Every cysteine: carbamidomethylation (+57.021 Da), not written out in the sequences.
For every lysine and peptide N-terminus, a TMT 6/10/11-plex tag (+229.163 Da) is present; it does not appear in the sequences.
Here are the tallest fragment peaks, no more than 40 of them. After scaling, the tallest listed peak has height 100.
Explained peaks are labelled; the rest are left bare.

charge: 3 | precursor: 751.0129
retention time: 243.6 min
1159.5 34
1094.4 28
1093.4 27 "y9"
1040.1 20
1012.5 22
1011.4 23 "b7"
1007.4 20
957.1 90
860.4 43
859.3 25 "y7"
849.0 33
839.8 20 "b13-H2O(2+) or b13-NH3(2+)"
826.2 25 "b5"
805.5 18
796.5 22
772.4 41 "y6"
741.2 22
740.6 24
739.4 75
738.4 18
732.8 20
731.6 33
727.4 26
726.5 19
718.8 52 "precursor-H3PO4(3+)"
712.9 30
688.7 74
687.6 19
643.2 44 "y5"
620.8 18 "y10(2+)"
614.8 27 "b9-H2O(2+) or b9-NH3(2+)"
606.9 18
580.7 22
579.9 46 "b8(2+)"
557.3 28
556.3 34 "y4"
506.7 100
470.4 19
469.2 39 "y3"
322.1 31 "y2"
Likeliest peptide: SQS(+79.97)LTNAFSFSESSFFR - 0.55; or S(+79.97)QSLTNAFSFSESSFFR - 0.25; or SQSLT(+79.97)NAFSFSESSFFR - 0.20
The peaks do not settle the modification site.
Protein: Synapsin-2 (Syn2, Q64332) | Protein positions: 544-560

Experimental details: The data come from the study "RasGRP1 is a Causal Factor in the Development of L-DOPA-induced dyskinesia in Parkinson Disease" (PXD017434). Organism(s): Mus musculus. Protein cleavage by trypsin. The peptide ions were fragmented by CID; the mass spectrometer was Orbitrap Fusion. Low-resolution MS/MS; allow 0.5 m/z on fragment masses.